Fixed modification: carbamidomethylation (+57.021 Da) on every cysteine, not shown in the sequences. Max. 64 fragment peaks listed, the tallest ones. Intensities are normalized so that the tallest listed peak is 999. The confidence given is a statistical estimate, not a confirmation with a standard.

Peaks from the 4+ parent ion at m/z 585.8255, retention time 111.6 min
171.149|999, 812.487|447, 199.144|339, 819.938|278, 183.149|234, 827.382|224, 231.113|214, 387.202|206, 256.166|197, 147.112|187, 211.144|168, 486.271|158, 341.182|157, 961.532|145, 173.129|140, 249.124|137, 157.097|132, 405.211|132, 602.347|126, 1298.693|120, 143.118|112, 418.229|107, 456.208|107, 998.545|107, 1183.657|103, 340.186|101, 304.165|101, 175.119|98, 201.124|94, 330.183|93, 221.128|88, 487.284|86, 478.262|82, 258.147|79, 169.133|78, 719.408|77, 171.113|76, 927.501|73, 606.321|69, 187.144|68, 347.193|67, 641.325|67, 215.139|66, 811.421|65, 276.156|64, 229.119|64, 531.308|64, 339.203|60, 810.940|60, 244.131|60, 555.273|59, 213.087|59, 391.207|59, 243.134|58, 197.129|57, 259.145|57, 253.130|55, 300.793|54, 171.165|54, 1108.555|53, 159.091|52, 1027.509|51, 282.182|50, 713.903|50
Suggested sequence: VVGVFTVPDKDGKADPLALAAEK, 99%
Calculated monoisotopic mass: 2339.2737 Da
Error: -0.3 ppm
Matched intensity: 70%
Backbone bonds with an ion: 15 of 22
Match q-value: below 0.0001
Residues the ladder does not order: V4-V7, P8-D9, G12-K13, P16-L17
Fragment ions:
147.112: y1
276.156: y2
347.193: y3
418.229: y4
531.308: y5
602.347: y6
812.487: y8
927.501: y9
998.545: y10
1183.657: y12
1298.693: y13
713.903: y14 2+
819.938: y16 2+
199.144: b2
256.166: b3
258.147: y2-H2O
810.940: y16-H2O 2+
811.421: y16-NH3 2+
171.149: a2
157.097: internal VG
169.133: internal VP-CO
173.129: internal TV-CO
183.149: internal PL-CO
197.129: internal VP
201.124: internal TV
211.144: internal PL
213.087: internal PD
221.128: internal FT-CO
231.113: internal FT-H2O
249.124: internal FT
282.182: internal PLA
304.165: internal GVF
341.182: internal PDK
405.211: internal GVFT
456.208: internal PDKD
641.325: internal PDKDGK

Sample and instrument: Material from Rattus norvegicus was analysed. Liver homogenized in sodium deoxycholate buffer, reduced/alkylated (TCEP, chloroacetamide), trypsin digested, SDB-RPS StageTip cleanup; nanoLC C18 120 min gradient, Q Exactive HF-X DDA top20 HCD positive mode; MaxQuant LFQ. Conditions of this sample: strain: Sprague-Dawley; material: liver; treatment: disulfiram; dose: 100 mg/kg body weight; medium: standard diet; time: 12 weeks. Peptides were generated by digestion with trypsin. How were the ions fragmented? By HCD.